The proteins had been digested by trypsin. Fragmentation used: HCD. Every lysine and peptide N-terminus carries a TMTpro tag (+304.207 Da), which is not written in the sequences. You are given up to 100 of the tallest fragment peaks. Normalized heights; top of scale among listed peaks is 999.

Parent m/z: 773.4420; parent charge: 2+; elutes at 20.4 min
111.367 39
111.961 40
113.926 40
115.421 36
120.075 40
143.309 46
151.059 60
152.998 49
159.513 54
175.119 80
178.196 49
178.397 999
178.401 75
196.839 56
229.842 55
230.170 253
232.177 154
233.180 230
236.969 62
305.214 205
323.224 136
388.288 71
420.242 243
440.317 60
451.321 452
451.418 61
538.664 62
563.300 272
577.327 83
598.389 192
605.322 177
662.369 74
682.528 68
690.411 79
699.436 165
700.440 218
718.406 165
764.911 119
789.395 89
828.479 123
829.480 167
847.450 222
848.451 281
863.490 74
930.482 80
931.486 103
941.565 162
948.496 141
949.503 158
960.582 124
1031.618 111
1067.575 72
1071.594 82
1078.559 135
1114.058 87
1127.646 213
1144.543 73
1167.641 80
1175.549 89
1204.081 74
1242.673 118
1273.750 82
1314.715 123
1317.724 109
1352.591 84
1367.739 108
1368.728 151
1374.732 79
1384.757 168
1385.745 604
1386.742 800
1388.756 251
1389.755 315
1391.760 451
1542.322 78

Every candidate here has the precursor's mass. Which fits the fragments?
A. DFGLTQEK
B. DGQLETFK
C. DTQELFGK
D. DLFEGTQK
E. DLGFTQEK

B, that is, DGQLETFK. Count the b and y ions that match: 2 for A, 10 for B, 2 for C, 2 for D and 2 for E.

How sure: 99%
Assigned peaks:
305.21,tag ion
420.24,b1
451.32,y1
577.33,a3
598.39,y2
605.32,b3
690.41,a4
699.44,y3
718.41,b4
828.48,y4
847.45,b5
930.48,b6-18
941.57,y5
948.50,b6
949.50,b6 iso1